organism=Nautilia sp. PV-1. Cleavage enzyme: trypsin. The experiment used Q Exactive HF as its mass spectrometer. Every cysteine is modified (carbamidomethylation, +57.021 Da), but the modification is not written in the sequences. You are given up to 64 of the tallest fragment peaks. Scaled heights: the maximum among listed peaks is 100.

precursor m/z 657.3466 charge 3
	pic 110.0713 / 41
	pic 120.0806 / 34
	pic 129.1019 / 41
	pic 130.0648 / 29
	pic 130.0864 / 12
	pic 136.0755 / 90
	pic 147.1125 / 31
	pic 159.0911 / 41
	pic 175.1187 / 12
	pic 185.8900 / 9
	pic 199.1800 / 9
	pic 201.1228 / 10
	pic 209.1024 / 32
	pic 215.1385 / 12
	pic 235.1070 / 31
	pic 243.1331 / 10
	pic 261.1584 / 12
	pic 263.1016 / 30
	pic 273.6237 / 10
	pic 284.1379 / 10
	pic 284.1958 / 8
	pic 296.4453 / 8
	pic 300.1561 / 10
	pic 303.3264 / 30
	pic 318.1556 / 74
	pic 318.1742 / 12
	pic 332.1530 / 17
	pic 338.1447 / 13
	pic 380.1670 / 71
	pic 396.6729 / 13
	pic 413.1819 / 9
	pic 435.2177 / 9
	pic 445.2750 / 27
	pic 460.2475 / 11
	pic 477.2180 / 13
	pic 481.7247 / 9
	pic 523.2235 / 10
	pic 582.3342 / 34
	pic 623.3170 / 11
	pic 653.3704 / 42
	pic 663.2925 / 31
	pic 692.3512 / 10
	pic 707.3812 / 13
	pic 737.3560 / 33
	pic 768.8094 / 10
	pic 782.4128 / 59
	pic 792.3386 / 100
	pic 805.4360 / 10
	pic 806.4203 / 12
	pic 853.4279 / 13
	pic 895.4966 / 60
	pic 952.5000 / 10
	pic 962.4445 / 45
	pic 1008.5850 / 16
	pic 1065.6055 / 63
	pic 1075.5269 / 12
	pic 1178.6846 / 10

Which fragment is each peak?
| m/z | ion |
|---|---|
| 147.1125 | y1 |
| 445.2750 | y4 |
| 582.3342 | y5 |
| 653.3704 | y6 |
| 782.4128 | y7 |
| 895.4966 | y8 |
| 1008.5850 | y9 |
| 1065.6055 | y10 |
| 1178.6846 | y11 |
| 209.1024 | b2 |
| 380.1670 | b4 |
| 477.2180 | b5 |
| 663.2925 | b6 |
| 332.1530 | b6^2 |
| 792.3386 | b7 |
| 396.6729 | b7^2 |
| 962.4445 | b9 |
| 481.7247 | b9^2 |
| 1075.5269 | b10 |
| 129.1019 | y1-H2O |
| 130.0864 | y1-NH3 |
| 215.1385 | internal EI-CO |
| 243.1331 | internal EI |
| 284.1379 | internal PW |
| 284.1958 | internal IGL |
| 300.1561 | internal EIG |
| 338.1447 | internal EAH |
| 413.1819 | internal PWE |
| 110.0713 | immonium H |
| 159.0911 | immonium W |

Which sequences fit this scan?
HAGNPWEIGLIEAHNALK, firm, 99%